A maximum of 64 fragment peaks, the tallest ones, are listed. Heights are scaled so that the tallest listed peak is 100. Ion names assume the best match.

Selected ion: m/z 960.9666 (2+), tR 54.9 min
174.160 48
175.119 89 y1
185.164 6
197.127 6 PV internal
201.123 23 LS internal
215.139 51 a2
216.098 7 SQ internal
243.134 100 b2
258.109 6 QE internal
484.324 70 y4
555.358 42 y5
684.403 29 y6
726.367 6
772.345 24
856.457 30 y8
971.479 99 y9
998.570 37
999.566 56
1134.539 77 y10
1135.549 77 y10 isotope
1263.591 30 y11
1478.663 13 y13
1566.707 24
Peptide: ELLSSQEYN(deam)GDEAPVIR [almost certain]
Mods: deamidation on N9
Theoretical neutral mass: 1919.9113 Da
Precursor error: +3.8 ppm
Bond coverage: 10 of 16
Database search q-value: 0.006
Observed mass: 1919.919 Da

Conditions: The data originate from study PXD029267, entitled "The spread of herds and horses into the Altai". Proteolytic enzyme: trypsin. Spectra from Q Exactive HF.